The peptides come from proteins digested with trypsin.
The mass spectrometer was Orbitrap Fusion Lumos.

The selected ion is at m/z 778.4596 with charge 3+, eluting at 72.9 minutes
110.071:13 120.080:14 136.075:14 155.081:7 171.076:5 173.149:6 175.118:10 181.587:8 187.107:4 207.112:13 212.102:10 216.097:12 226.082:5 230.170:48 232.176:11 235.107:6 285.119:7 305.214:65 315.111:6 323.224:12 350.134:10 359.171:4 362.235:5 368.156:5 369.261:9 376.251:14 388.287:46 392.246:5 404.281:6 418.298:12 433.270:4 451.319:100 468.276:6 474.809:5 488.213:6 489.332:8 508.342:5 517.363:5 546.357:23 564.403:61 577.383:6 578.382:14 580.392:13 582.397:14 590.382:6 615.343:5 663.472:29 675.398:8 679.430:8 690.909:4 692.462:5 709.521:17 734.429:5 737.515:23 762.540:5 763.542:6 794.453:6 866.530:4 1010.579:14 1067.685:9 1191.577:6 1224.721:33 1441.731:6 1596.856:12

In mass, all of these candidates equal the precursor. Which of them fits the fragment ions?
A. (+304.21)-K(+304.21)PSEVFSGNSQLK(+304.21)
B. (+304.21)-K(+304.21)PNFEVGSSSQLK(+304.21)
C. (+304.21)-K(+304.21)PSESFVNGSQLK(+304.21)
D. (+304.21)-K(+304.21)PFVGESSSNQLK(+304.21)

Choose B, (+304.21)-K(+304.21)PNFEVGSSSQLK(+304.21).

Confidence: 0.99
Marked peaks: 120.080 imm(F), 305.214 whole tag, 359.171 PNF internal, 369.261 b1^2, 451.319 y1, 468.276 y6-H2O^2, 474.809 b3^2, 488.213 PNFE internal, 564.403 y2, 690.909 b7^2, 692.462 y3, 709.521 a1, 734.429 b8^2, 737.515 b1, 866.530 y5, 1010.579 y7, 1224.721 b5, 1596.856 y12